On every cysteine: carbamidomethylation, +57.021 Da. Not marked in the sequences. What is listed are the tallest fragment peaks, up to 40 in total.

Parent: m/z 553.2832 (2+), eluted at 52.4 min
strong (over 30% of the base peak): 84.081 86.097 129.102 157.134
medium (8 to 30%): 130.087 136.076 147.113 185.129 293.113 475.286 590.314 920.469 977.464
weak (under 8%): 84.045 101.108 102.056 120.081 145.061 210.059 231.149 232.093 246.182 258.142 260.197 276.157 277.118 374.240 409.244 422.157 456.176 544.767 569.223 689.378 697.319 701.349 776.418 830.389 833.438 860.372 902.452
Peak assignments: 84.045: immonium E-H2O, 84.081: immonium K-NH3, 101.108: a1+, 102.056: immonium E, 120.081: immonium F, 129.102: y1-H2O+, 130.087: y1-NH3+, 136.076: immonium Y, 147.113: y1+, 246.182: y2+, 409.244: y3+, 422.157: internal-EYE, 456.176: internal-YEY, 544.767: precursor-NH3++, 569.223: internal-FEYE, 697.319: b5+, 701.349: y5+, 830.389: y6+, 860.372: b6+, 977.464: y7+
Peptide call: KFEYEYVK (secure)
Modified residues: none
Mass error: +2.4 ppm
Intensity explained: 45%
Source protein: cathepsin X (cpz-2, P92005)
Observed mass: 1104.552 Da
Likely interfering peptide: AISGSVDTNLK/2 at m/z 552.80, with 185.129: b2+, 260.197: y2+, 374.240: y3+, 475.286: y4+, 590.314: y5+, 689.378: y6+, 776.418: y7+, 833.438: y8+, 920.469: y9+

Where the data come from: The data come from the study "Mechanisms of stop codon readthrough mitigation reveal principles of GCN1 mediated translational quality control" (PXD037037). The study covers Caenorhabditis elegans and Homo sapiens. Proteolysis was carried out with trypsin. The peptide ions were fragmented by HCD; the mass spectrometer was Q Exactive HF.